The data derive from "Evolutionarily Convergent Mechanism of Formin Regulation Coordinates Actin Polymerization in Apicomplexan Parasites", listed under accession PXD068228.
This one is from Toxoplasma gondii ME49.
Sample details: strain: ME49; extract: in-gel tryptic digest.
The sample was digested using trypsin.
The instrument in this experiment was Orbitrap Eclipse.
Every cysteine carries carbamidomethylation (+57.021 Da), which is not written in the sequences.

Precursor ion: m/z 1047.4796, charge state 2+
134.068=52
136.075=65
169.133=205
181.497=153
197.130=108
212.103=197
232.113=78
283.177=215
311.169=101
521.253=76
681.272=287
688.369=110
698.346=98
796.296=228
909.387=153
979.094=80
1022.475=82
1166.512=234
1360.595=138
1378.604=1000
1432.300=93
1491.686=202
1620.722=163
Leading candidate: GGPVYELPDGSLLDCDCVK [0.99]
Modifications: only the fixed ones
Elemental formula: C89H140N22O32S2
Precursor mass error: +0.0 ppm
Share of listed intensity explained: 84%
Backbone bonds with an ion: 10 of 18
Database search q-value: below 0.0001
Source protein: Actin-related protein ARP4A (ARP4A, S8F7M5)
Taxon: Toxoplasma gondii
Residues the ladder does not order: G1-P3, P8-D9, G10-S11, C15-K19
Explained peaks:
- 681.272: y(5)
- 796.296: y(6) +D
- 909.387: y(7) +L
- 1022.475: y(8) +L
- 1166.512: y(10) +GS
- 1378.604: y(12) +PD
- 1491.686: y(13) +L
- 1620.722: y(14) +E
- 212.103: b(3) +GGP
- 311.169: b(4) +V
- 1360.595: y(12)-H2O
- 698.346: b(7)-H2O
- 283.177: a(4)
- 169.133: int(PV-CO)
- 197.130: int(PV)
- 136.075: immonium Y